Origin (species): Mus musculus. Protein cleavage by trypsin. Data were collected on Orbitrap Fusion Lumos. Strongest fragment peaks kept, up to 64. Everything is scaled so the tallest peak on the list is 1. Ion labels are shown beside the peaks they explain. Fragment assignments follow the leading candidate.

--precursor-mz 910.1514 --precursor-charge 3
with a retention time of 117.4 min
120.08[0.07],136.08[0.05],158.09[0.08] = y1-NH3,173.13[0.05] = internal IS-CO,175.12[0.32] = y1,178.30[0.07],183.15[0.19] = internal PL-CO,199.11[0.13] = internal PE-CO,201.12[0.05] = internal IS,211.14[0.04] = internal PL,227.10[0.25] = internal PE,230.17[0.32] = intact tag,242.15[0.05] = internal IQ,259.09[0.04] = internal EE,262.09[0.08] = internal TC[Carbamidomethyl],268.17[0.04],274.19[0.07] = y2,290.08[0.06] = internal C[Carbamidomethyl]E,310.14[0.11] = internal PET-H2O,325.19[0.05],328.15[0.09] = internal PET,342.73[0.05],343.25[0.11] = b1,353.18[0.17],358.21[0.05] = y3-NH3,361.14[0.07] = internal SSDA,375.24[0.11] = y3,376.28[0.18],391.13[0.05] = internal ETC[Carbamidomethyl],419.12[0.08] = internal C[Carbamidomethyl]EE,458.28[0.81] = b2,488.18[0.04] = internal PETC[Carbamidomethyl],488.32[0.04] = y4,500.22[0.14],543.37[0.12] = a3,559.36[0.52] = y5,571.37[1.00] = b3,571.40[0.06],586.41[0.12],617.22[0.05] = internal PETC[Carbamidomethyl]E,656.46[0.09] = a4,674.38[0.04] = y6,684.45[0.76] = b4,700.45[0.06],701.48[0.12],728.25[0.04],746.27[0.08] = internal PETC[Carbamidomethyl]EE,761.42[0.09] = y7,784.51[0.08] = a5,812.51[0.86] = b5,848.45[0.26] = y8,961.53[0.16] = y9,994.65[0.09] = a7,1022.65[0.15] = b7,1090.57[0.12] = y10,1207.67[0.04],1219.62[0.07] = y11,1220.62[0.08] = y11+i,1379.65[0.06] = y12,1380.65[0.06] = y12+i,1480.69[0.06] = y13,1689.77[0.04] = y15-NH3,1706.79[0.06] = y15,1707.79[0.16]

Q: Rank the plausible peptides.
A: [TMT6plex]-LDIIQPLPETC[Carbamidomethyl]EEISSDALTVR, probability 99%